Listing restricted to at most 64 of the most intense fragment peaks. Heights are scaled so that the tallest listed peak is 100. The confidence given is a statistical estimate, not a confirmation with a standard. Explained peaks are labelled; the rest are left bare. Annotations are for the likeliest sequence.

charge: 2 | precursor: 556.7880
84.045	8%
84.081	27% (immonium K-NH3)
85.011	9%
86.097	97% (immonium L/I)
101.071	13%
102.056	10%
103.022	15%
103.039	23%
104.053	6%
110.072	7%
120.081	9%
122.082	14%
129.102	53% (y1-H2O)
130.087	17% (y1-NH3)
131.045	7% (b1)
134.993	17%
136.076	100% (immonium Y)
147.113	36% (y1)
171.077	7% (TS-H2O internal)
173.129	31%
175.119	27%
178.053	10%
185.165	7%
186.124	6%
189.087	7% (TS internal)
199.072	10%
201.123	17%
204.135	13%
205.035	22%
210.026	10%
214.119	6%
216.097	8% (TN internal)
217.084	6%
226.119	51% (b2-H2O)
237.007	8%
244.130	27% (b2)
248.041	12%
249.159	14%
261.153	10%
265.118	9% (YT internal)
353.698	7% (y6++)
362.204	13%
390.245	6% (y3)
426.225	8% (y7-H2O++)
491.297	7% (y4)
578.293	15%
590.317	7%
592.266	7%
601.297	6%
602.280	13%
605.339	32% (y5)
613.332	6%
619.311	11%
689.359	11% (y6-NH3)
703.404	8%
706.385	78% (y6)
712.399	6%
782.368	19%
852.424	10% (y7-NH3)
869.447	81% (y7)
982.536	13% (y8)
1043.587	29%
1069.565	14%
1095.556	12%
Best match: [Carbamyl]-SLYTNTSRK
Posterior probability: 90%
Lower-ranked matches: nothing close
Mods: carbamylation on the N-terminus
Chemical formula: C46H77N15O17
Theoretical neutral mass: 1111.5622 Da
Mass error: -0.7 ppm
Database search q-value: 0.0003
Protein: Large ribosomal subunit protein uL3 (RPL3, P14126)
Position in protein: 341-349
Organism: Saccharomyces cerevisiae
Neutral mass: 1111.561 Da
Order not fixed by the main ion series: S7-R8

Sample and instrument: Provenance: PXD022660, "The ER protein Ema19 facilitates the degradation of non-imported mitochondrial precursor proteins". Species listed for the study: Chlamydomonas reinhardtii and Saccharomyces cerevisiae. Sample details: material: cell lysate; medium: full medium with 2% glucose; extract: GFP-Trap co-immunoprecipitation, on-bead tryptic digest. The proteins underwent trypsin digestion. Mass spectrometer: Q Exactive HF. Fragment peaks have been charge-reduced to 1+ wherever their charge could be determined.